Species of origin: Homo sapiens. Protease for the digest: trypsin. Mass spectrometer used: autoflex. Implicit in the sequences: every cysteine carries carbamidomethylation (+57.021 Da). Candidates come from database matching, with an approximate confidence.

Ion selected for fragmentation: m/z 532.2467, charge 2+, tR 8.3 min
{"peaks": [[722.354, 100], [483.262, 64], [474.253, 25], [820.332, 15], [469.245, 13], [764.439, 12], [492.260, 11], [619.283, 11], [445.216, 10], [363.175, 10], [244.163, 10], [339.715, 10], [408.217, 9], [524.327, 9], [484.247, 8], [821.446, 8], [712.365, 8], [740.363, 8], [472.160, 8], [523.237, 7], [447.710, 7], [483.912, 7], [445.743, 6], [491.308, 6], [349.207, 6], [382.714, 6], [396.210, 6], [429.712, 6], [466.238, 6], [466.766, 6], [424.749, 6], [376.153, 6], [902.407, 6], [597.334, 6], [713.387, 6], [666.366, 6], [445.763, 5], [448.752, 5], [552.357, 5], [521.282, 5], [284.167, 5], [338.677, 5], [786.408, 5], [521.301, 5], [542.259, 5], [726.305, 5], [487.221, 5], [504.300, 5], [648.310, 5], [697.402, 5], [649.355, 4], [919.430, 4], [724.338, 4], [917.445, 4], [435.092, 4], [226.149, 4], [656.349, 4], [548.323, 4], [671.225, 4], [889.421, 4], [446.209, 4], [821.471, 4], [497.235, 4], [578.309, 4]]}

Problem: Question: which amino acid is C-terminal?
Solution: Residue: lysine (K).

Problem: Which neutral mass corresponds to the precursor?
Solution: Take the m/z, subtract 1.00728, multiply what remains by 2, and you get 1062.479 Da.

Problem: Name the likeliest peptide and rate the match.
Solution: GSGSRPPT(ph)PK - very strong

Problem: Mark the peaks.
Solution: 244.16 = y2, 445.22 = b5, 483.26 = p-H3PO4²⁺, 521.30 = y5-H3PO4, 523.24 = p-H2O²⁺, 542.26 = b6, 619.28 = y5, 722.35 = b8-H3PO4, 764.44 = y7-H3PO4, 820.33 = b8, 821.47 = y8-H3PO4, 902.41 = y8-NH3, 919.43 = y8